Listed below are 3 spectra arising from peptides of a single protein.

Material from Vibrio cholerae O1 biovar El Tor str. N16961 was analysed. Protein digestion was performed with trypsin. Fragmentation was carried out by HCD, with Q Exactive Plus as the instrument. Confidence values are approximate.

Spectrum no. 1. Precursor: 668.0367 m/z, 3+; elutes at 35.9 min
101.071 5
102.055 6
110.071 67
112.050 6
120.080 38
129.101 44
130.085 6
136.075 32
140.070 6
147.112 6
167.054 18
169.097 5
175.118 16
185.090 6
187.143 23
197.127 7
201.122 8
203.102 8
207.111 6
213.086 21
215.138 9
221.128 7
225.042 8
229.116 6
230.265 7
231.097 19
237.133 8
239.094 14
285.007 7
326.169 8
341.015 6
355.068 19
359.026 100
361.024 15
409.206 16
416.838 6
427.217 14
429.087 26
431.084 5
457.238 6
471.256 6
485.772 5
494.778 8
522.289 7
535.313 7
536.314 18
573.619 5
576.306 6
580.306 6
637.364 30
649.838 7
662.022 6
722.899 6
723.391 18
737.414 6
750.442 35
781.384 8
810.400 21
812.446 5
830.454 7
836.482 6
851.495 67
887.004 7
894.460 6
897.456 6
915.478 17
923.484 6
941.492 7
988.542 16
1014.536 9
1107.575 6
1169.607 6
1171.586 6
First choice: ETLTLKNDVHTLTFTLR [very strong]
What each peak is:
a1: 102.055
Imm-H: 110.071
Imm-F: 120.080
y1: 175.118
internal TL-CO: 187.143
internal TL-H2O: 197.127
a2: 203.102
b2-H2O: 213.086
internal TL: 215.138
b2: 231.097
internal VH: 237.133
b3-H2O: 326.169
b4-H2O: 427.217
internal KNDV: 457.238
internal LKND: 471.256
y8-H2O^2: 485.772
y8^2: 494.778
y9-H2O^2: 535.313
y4: 536.314
b10^2: 576.306
y5: 637.364
y11-H2O^2: 649.838
prec-H2O^3: 662.022
y12^2: 722.899
y6: 750.442
y7: 851.495
b8-H2O: 897.456
b8: 915.478
y8: 988.542
b9: 1014.536

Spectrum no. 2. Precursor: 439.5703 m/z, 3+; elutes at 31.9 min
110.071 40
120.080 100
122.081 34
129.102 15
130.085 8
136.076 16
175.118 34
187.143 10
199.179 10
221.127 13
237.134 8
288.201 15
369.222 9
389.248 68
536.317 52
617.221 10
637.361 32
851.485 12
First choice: NDVHTLTFTLR [very strong]
What each peak is:
Imm-H: 110.071
Imm-F: 120.080
y1: 175.118
internal VH: 237.134
y2: 288.201
y3: 389.248
y4: 536.317
y5: 637.361
y7: 851.485

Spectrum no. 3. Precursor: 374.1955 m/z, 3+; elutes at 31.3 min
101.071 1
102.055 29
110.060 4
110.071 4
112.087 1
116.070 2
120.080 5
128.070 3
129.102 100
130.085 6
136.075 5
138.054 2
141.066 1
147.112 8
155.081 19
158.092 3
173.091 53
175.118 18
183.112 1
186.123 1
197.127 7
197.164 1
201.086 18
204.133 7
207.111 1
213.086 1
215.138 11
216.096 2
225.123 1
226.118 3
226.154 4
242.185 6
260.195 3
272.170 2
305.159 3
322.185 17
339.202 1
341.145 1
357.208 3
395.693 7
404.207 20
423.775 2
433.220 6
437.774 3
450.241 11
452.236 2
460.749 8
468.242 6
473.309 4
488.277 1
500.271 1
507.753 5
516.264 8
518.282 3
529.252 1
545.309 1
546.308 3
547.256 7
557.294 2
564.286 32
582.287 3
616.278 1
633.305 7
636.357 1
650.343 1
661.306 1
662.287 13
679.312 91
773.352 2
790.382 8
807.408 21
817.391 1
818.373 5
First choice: AELKDNQFR [very strong]
What each peak is:
Imm-Q: 101.071
Imm-E: 102.055
Imm-R-NH3: 112.087
Imm-F: 120.080
y1-NH3: 158.092
a2: 173.091
y1: 175.118
b2: 201.086
internal LK: 242.185
y2-NH3: 305.159
y2: 322.185
y6-NH3^2: 395.693
y6^2: 404.207
y3-NH3: 433.220
y3: 450.241
y7-NH3^2: 452.236
y7^2: 460.749
y8-H2O^2: 516.264
y4-NH3: 547.256
b5: 557.294
y4: 564.286
y5-H2O: 661.306
y5-NH3: 662.287
y5: 679.312
y6-NH3: 790.382
y6: 807.408

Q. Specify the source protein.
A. Heat shock protein HslJ (VC_1663, Q9KRH9).

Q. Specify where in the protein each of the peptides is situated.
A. AELKDNQFR (82-90), ETLTLKNDVHTLTFTLR (127-143), NDVHTLTFTLR (133-143).

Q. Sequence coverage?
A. 26 out of 147 residues (18%).